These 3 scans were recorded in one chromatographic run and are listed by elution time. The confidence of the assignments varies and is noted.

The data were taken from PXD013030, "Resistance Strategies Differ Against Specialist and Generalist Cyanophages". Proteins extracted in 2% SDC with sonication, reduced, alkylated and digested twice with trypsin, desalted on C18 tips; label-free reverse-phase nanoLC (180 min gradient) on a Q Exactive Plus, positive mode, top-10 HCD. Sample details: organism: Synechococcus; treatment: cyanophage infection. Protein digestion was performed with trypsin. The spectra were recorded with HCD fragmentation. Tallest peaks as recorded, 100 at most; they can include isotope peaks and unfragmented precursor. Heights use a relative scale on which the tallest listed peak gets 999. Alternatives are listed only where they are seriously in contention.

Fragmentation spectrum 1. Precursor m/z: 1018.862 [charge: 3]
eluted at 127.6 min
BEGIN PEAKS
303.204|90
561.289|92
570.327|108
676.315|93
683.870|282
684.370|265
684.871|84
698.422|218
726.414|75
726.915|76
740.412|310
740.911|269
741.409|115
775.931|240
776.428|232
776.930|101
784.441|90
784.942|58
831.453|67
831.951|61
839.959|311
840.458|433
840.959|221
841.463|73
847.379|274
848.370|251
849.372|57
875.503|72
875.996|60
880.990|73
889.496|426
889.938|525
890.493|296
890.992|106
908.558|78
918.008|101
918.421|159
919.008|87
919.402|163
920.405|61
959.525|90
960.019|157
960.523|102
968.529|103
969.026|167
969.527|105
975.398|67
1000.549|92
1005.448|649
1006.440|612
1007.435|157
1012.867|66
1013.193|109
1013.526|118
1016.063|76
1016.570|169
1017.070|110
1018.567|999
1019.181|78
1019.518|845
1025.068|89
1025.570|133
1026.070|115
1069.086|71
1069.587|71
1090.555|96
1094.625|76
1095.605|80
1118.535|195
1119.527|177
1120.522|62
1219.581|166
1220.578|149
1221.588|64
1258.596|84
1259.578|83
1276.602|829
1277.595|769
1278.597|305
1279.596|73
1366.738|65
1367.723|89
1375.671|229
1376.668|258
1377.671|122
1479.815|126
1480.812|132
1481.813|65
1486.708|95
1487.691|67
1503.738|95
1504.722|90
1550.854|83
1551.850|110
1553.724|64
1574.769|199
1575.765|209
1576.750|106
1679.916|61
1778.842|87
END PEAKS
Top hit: IKEQAKPIADSNAIAQVGTISAGNDEEVGK with an M+1 precursor 90%
Chemical formula: C129H217N37O48
Calculated mass: 3052.5677 Da
Measured neutral mass: 3053.564 Da (M+1 peak)
Ions assigned:
  1276.60 y13
  1277.60 y13 isotope
  1005.45 y10
  840.46 b16^2 isotope
  889.50 b17^2
  839.96 b16^2
  740.41 b14^2
  1278.60 y13 2nd isotope
  683.87 b13^2
  847.38 y8
  740.91 b14^2 isotope
  684.37 b13^2 isotope
  1376.67 y14 isotope
  775.93 b15^2
  776.43 b15^2 isotope
  1375.67 y14
  840.96 b16^2 2nd isotope
  698.42 b6
  1575.77 y16 isotope
  1574.77 y16
  1118.54 y11
  1016.57 b20-H2O^2 isotope
  969.03 b19^2 isotope
  1219.58 y12
  918.42 y9
  960.02 b19-NH3^2
  1220.58 y12 isotope
  1025.57 b20^2 isotope
  1480.81 b14 isotope
  1479.82 b14
  1377.67 y14 2nd isotope
  1026.07 b20^2 2nd isotope
  741.41 b14^2 2nd isotope
  1017.07 b20-H2O^2 2nd isotope
  1551.85 b15 isotope
  570.33 b5
  969.53 b19^2 2nd isotope
  968.53 b19^2
  960.52 b19-NH3^2 isotope
  776.93 b15^2 2nd isotope
  918.01 b18^2
  1503.74 y15
  1486.71 y15-NH3
  676.32 y6
  561.29 y5
  959.53 b19-H2O^2
  303.20 y3
  1025.07 b20^2
  1258.60 y13-H2O
  684.87 b13^2 2nd isotope
  1259.58 y13-NH3
  1550.85 b15
  908.56 b8
  1094.63 b10
  1016.06 b20-H2O^2
  841.46 b16^2 3rd isotope
  880.99 b17-NH3^2
  1279.60 y13 3rd isotope
  831.45 b16-NH3^2
  1366.74 b13
  1481.81 b14 2nd isotope
  1221.59 y12 2nd isotope
  831.95 b16-NH3^2 isotope

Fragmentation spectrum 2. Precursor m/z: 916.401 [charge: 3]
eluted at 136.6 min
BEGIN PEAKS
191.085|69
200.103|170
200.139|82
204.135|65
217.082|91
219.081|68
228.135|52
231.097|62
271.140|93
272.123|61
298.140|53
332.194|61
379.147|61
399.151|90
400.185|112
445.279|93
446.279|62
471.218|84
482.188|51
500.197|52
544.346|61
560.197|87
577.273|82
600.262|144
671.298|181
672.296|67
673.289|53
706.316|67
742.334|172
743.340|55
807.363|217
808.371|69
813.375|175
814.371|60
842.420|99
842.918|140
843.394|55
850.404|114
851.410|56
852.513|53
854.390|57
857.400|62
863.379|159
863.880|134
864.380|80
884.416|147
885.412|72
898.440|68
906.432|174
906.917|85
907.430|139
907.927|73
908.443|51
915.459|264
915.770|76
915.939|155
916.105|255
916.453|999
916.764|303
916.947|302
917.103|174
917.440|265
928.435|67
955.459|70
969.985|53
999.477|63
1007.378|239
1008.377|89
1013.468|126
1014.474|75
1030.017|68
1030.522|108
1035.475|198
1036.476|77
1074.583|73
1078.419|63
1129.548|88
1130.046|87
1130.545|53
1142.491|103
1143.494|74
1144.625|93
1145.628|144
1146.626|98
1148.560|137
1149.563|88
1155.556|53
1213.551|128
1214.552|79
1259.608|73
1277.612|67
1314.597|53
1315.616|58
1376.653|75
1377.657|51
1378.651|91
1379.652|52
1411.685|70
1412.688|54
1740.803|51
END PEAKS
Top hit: (cam)-AAAEAEAAAAAEAAKAEDAPDGETESSEG 75%
Measured neutral mass: 2746.181 Da
Ions assigned:
  1007.38 y10
  671.30 b7
  813.38 b9
  742.33 b8
  200.10 b2
  884.42 b10
  600.26 b6
  400.19 b4
  271.14 b3
  399.15 int DAPD
  1008.38 y10 isotope
  471.22 b5
  885.41 b10 isotope
  955.46 b11
  672.30 b7 isotope
  1078.42 y11
  272.12 int AAE
  379.15 y4
  743.34 b8 isotope
  500.20 int PDGET
  1740.80 b19

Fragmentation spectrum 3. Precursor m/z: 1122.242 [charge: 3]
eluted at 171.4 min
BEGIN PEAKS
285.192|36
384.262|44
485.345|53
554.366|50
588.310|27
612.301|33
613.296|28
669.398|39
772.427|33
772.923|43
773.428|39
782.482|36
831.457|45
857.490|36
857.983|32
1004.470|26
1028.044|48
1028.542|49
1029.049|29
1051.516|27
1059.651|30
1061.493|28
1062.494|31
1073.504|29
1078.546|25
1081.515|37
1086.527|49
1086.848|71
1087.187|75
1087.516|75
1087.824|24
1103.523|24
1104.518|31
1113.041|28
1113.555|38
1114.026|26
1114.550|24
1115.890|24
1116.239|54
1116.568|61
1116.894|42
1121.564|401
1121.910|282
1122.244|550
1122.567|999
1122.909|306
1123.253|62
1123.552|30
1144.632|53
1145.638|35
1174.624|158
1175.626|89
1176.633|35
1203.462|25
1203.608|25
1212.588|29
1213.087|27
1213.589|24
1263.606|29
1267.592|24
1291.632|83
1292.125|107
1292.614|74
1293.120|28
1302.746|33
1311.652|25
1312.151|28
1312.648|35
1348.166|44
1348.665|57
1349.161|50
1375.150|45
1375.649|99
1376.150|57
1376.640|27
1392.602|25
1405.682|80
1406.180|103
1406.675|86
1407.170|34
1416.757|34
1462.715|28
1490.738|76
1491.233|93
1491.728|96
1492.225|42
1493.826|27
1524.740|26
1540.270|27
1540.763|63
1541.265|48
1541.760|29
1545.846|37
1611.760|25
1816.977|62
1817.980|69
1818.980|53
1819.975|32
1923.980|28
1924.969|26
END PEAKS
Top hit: GKVVGIDLGTTNSC(cam)VSVMEGGKPTVIANAEGFR with an M+1 precursor 98%
Chemical formula: C143H239N41O48S2
Calculated mass: 3362.6963 Da
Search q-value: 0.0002
Measured neutral mass: 3363.704 Da (M+1 peak)
Ions assigned:
  1122.24 parent^3 isotope
  1121.91 parent^3
  1174.62 y11
  1292.13 y25^2 isotope
  1406.18 y27^2 isotope
  1491.73 y29^2 2nd isotope
  1491.23 y29^2 isotope
  1175.63 y11 isotope
  1406.68 y27^2 2nd isotope
  1291.63 y25^2
  1405.68 y27^2
  1490.74 y29^2
  1540.76 y30^2 isotope
  1116.57 parent-NH3^3 isotope
  1348.67 y26^2 isotope
  1116.24 parent-NH3^3
  554.37 b6
  1349.16 y26^2 2nd isotope
  1541.27 y30^2 2nd isotope
  1348.17 y26^2
  384.26 b4
  1492.23 y29^2 3rd isotope
  1116.89 parent-NH3^3 2nd isotope
  669.40 b7
  285.19 b3
  782.48 b8
  1176.63 y11 2nd isotope
  1416.76 y14
  1407.17 y27^2 3rd isotope
  1541.76 y30^2 3rd isotope
  1212.59 y23^2
  1213.09 y23^2 isotope
  1540.27 y30^2
  1213.59 y23^2 2nd isotope